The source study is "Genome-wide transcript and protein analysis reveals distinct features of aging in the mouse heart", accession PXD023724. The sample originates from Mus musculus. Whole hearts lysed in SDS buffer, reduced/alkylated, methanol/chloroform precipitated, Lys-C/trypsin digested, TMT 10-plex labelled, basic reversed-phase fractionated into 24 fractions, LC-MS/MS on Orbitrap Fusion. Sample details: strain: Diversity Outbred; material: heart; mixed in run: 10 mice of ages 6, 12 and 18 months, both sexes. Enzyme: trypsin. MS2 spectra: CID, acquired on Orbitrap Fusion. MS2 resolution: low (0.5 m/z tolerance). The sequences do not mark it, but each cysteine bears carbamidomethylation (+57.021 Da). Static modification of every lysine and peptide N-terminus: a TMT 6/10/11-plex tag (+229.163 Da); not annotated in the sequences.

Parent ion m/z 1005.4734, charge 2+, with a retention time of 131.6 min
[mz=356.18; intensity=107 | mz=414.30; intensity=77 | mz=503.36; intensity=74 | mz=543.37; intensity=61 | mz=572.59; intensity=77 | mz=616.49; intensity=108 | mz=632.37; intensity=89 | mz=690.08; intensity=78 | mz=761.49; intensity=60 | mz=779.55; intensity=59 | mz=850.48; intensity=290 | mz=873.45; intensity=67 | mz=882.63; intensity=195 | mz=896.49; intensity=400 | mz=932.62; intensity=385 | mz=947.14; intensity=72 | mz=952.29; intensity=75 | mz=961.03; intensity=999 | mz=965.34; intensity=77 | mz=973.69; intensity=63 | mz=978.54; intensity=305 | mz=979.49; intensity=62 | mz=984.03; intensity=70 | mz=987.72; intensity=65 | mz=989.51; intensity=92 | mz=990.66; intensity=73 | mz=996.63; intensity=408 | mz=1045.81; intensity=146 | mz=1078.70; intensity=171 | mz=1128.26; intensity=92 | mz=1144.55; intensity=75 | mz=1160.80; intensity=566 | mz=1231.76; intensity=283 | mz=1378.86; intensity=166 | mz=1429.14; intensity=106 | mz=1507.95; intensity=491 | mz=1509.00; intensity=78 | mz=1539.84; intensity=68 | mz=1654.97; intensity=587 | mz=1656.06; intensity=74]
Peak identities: 356.18 y3 +HEA; 503.36 y4 +F; 632.37 y5 +E; 779.55 y6 +F; 850.48 y7 +A; 1078.70 y9 +ID; 1539.84 y13; 572.59 b4; 932.62 b7 +MND; 1045.81 b8 +I; 1160.80 b9 +D; 1231.76 b10 +A; 1378.86 b11 +F; 1507.95 b12 +E; 1654.97 b13 +F; 896.49 b14^2 +H; 961.03 b15^2 +E; 996.63 precursor-18^2; 1509.00 b12 13C; 1656.06 b13 13C
Sequences that fit:
  AGLTMNDIDAFEFHEA (0.99)
Mods: only the fixed ones | Explained intensity: 75% | Bond coverage: 11 of 15 | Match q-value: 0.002 | Neutral mass: 2008.932 Da | Residues whose order the peaks leave open: A1-L3, M5-D7